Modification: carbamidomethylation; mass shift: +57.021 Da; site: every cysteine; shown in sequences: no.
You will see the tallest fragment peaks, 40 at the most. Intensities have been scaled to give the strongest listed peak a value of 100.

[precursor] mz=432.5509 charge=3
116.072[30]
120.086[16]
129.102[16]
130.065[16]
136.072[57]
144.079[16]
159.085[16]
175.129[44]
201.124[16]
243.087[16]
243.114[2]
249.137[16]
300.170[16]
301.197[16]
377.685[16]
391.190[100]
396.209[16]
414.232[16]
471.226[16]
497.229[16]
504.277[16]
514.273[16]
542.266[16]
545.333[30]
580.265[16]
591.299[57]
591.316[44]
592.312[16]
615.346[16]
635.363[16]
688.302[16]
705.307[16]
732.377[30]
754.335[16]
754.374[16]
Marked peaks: y3 = 391.190 | y4 = 504.277 | y5 = 591.316 | y6 = 754.374 | y6^2 = 377.685 | b2 = 300.170 | b4 = 471.226 | b5 = 542.266 | b6 = 705.307 | b3-18 = 396.209 | b6-17 = 688.302 | a5 = 514.273 | immonium Y = 136.072 | y5+i = 592.312
Best candidate: LWNGAYSISER
Conf.: firm
Modifications: none
Theoretical neutral mass: 1294.6306 Da
Mass error: +0.2 ppm
Explained intensity: 47%
Bond coverage: 6 of 10
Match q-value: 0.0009
Neutral mass: 1294.631 Da

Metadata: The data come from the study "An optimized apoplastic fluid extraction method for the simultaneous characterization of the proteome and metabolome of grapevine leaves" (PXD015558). Biological source: Vitis vinifera. The sample: material: leaf apoplastic fluid; extract: apoplastic proteins, methanol/ammonium acetate precipitated, in-gel trypsin digest. Protein digestion was performed with trypsin. Instrument = TripleTOF 6600.